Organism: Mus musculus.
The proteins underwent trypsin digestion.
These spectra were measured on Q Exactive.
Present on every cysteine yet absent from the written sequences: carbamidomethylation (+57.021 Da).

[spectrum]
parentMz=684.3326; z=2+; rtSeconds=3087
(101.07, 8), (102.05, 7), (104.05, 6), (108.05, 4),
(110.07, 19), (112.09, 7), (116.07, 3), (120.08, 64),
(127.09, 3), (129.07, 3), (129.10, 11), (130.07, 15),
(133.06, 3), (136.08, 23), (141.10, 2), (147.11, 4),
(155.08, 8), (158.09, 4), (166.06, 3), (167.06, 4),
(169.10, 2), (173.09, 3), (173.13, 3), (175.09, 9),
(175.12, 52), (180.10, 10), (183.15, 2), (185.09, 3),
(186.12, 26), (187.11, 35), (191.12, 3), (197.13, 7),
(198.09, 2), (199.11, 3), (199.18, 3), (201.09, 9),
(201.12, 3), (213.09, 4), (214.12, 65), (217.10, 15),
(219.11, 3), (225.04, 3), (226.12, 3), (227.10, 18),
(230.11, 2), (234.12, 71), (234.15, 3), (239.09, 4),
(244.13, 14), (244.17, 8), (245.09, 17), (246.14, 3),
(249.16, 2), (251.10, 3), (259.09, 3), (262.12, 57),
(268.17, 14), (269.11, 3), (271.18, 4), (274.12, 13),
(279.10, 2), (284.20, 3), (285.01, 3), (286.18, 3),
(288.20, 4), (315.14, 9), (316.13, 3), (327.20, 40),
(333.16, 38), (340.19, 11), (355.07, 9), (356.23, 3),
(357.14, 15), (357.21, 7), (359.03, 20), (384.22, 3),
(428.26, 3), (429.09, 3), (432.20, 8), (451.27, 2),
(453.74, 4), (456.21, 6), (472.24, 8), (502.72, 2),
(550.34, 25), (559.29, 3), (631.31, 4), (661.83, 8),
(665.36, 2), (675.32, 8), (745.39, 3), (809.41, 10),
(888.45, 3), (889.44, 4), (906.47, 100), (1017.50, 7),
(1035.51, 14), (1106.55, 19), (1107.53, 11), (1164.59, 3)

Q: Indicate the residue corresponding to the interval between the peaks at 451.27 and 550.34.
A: The spacing of 99.07 matches valine (V), whose residue mass is 99.07.

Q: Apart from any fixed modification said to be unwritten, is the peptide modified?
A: Nope.

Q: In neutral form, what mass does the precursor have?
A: 1366.651 Da. Working: subtract the proton mass 1.00728 from the m/z, then multiply by 2.

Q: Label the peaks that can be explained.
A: 102.05: E immonium, 112.09: R-NH3 immonium, 120.08: F immonium, 127.09: internal PG-CO, 136.08: Y immonium, 155.08: internal PG, 158.09: y1-NH3, 173.09: internal AE-CO, 175.12: y1, 191.12: internal FA-CO, 199.11: internal EP-CO, 201.09: internal AE, 219.11: internal FA, 227.10: internal EP, 234.12: a2, 245.09: b2-NH3, 262.12: b2, 271.18: y2-NH3, 288.20: y2, 315.14: b3-H2O, 316.13: b3-NH3, 333.16: b3, 357.14: internal PGSD, 451.27: y3, 453.74: y8^2+, 550.34: y4, 665.36: y5, 809.41: y7, 888.45: y8-H2O, 889.44: y8-NH3, 906.47: y8, 1017.50: y9-H2O, 1035.51: y9, 1106.55: y10

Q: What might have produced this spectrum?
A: NFAEPGSDVYLR
How sure: 99%

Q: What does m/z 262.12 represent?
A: It is b2 at m/z 262.12: the first 2 residues (NF), charge 1+.

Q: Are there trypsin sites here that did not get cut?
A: The peptide contains none.

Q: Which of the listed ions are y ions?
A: y1, y2, y3, y4, y5, y7, y8, y9 and y10.

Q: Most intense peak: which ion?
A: At m/z 906.47: y8, corresponding to the last 8 residues (PGSDVYLR), charge 1+.